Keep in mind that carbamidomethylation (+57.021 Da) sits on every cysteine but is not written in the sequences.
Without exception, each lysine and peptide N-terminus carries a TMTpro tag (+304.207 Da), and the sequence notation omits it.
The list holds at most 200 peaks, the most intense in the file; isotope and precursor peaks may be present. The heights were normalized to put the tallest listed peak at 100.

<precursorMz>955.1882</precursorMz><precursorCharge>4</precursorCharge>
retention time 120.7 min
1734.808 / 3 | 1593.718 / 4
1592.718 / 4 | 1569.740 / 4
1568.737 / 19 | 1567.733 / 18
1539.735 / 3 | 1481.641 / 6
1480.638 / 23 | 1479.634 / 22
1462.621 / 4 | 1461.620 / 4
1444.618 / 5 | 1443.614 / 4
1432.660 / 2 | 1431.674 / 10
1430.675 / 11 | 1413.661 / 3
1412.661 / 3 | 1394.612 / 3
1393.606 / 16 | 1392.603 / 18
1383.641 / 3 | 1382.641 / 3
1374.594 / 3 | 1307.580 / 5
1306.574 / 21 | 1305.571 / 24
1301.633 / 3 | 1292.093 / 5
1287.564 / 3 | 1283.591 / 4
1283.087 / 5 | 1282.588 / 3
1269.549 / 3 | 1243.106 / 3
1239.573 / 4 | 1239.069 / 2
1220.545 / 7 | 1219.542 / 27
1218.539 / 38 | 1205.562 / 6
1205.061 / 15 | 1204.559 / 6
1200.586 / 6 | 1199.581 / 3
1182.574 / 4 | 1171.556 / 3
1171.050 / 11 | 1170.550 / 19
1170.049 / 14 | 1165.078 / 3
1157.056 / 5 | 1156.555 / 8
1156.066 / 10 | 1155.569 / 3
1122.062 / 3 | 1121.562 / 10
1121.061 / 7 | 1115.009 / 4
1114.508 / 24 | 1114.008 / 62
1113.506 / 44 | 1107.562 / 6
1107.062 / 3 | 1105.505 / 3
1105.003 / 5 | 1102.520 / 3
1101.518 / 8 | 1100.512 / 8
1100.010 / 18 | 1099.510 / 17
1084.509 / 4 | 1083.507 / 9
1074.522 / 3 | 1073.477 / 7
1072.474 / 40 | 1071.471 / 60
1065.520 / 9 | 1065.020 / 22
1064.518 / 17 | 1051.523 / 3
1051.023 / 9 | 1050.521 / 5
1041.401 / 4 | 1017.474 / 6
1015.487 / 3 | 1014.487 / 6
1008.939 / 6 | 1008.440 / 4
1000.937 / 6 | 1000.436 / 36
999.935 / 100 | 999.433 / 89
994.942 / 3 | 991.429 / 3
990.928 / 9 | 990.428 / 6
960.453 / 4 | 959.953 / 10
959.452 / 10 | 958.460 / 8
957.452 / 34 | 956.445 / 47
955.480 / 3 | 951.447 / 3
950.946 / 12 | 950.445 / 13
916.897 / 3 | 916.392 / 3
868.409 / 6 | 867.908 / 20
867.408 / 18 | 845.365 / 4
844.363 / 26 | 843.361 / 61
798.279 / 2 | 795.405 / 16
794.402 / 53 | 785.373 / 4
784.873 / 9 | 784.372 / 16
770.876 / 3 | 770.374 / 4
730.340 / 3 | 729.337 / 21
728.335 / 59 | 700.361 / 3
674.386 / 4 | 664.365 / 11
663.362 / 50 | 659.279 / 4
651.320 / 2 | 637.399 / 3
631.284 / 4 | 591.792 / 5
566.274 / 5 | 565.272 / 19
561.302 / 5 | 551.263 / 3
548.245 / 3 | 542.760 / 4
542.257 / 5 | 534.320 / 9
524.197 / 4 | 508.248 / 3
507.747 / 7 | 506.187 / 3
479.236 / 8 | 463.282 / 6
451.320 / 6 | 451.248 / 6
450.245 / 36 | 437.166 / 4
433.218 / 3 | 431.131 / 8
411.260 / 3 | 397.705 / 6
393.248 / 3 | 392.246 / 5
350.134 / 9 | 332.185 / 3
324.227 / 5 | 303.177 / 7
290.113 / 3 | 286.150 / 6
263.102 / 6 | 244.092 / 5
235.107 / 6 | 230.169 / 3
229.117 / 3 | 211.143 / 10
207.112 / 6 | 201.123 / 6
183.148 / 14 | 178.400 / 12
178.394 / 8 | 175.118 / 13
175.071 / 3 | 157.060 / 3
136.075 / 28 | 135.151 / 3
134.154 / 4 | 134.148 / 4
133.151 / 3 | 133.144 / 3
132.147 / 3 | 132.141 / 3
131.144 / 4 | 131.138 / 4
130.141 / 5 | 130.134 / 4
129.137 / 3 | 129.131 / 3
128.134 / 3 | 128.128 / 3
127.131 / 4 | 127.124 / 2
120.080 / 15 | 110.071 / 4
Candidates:
  SAAEMYGSVTEHPS(ph)PSPLLSSSFDLDYDFQR (0.90)
  SAAEMYGSVTEHPSPS(ph)PLLSSSFDLDYDFQR (0.10)
Same sequence; the site is what is uncertain.
Formula: C159[13C]7H247N38[15N]2O59PS
Calculated mass: 3816.7191 Da
Precursor error: +1.2 ppm
Matched intensity: 80%
Bond coverage: 25 of 30
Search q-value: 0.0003
Protein match: Heterogeneous nuclear ribonucleoproteins C1/C2 (HNRNPC, P07910)
Residues: 100-130
Observed mass: 3816.724 Da
Peak assignments, assuming the first: 999.935 [b(16)-H2O^2 M+1] | 999.433 [b(16)-H2O^2] | 1114.008 [b(18)^2 M+1] | 843.361 [y(6)] | 1071.471 [y(8)] | 728.335 [y(5)] | 794.402 [b(5)] | 663.362 [b(4)] | 1113.506 [b(18)^2] | 1072.474 [y(8) M+1] | 1218.539 [y(9)] | 450.245 [y(3)] | 1000.436 [b(16)-H2O^2 M+2] | 136.075 [imm. Y] | 1219.542 [y(9) M+1] | 844.363 [y(6) M+1] | 1305.571 [y(10)] | 1114.508 [b(18)^2 M+2] | 1480.638 [y(12) M+1] | 1065.020 [b(18)-H3PO4^2 M+1] | 1479.634 [y(12)] | 729.337 [y(5) M+1] | 1306.574 [y(10) M+1] | 867.908 [b(14)-H3PO4^2 M+1] | 565.272 [y(4)] | 1170.550 [b(19)^2 M+1] | 1568.737 [b(12) M+1] | 1392.603 [y(11)] | 1567.733 [b(12)] | 867.408 [b(14)-H3PO4^2] | 1064.518 [b(18)-H3PO4^2] | 795.405 [b(5) M+1] | 1393.606 [y(11) M+1] | 784.372 [b(12)^2] | 120.080 [imm. F] | 1205.061 [b(20)-H2O^2 M+1] | 1170.049 [b(19)^2] | 183.148 [PL-CO internal] | 175.118 [y(1)] | 1171.050 [b(19)^2 M+2] | 664.365 [b(4) M+1] | 1430.675 [b(11)] | 1121.562 [b(19)-H3PO4^2 M+1] | 211.143 [PL internal] | 1431.674 [b(11) M+1] | 959.452 [b(16)-H3PO4^2] | 959.953 [b(16)-H3PO4^2 M+1] | 1083.507 [b(8)-H2O] | 350.134 [SFD internal] | 534.320 [b(3)] | 784.873 [b(12)^2 M+1] | 1065.520 [b(18)-H3PO4^2 M+2] | 1101.518 [b(8)] | 303.177 [y(2)] | 1073.477 [y(8) M+2] | 1121.061 [b(19)-H3PO4^2] | 1220.545 [y(9) M+2] | 1014.487 [b(7)] | 1204.559 [b(20)-H2O^2] | 263.102 [FD internal] | 201.123 [VT internal] | 235.107 [SF internal] | 451.248 [y(3) M+1] | 463.282 [b(2)] | 1000.937 [b(16)-H2O^2 M+3] | 1481.641 [y(12) M+2] | 1205.562 [b(20)-H2O^2 M+2] | 868.409 [b(14)-H3PO4^2 M+2] | 207.112 [SF-CO internal] | 286.150 [y(2)-NH3] | 1200.586 [b(9)] | 1008.939 [b(16)^2 M+1] | 392.246 [b(1)] | 566.274 [y(4) M+1] | 130.141 [tag reporter] | 1307.580 [y(10) M+2] | 324.227 [PLL internal] | 1569.740 [b(12) M+2] | 1593.718 [y(13) M+1] | 785.373 [b(12)^2 M+2] | 1008.440 [b(16)^2] | 1592.718 [y(13)] | 960.453 [b(16)-H3PO4^2 M+2] | 110.071 [imm. H] | 1084.509 [b(8)-H2O M+1] | 1115.009 [b(18)^2 M+3] | 134.148 [tag reporter] | 131.138 [tag reporter] | 437.166 [SSFD internal] | 131.144 [tag reporter] | 130.134 [tag reporter] | 127.131 [tag reporter] | 134.154 [tag reporter] | 845.365 [y(6) M+2] | 1182.574 [b(9)-H2O] | 659.279 [PS(ph)PSPL internal] | 1462.621 [y(12)-NH3] | 1461.620 [y(12)-H2O] | 1539.735 [a(12)] | 1394.612 [y(11) M+2] | 133.151 [tag reporter] | 1102.520 [b(8) M+1] | 1374.594 [y(11)-H2O] | 129.131 [tag reporter] | 916.897 [b(14)^2 M+1] | 157.060 [SS-H2O internal] | 128.134 [tag reporter] | 133.144 [tag reporter] | 1171.556 [b(19)^2 M+3] | 1122.062 [b(19)-H3PO4^2 M+2] | 128.128 [tag reporter] | 175.071 [SS internal] | 132.141 [tag reporter] | 229.117 [DL internal] | 1287.564 [y(10)-H2O] | 129.137 [tag reporter] | 1015.487 [b(7) M+1] | 393.248 [b(1) M+1] | 433.218 [y(3)-NH3] | 548.245 [y(4)-NH3] | 132.147 [tag reporter] | 1412.661 [b(11)-H2O] | 135.151 [tag reporter] | 730.340 [y(5) M+2] | 1413.661 [b(11)-H2O M+1] | 411.260 [SPLL internal] | 1301.633 [b(10)] | 916.392 [b(14)^2] | 127.124 [tag reporter]

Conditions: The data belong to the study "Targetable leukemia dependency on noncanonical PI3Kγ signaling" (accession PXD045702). Material from Homo sapiens was analysed. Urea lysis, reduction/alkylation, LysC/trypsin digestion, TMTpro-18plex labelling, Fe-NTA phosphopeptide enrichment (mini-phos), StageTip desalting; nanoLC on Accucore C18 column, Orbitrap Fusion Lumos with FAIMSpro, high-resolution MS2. The sample: extract: phosphopeptide enrichment (Fe-NTA). Enzyme: trypsin. The fragmentation method was HCD, and the measurements were made on Orbitrap Fusion Lumos.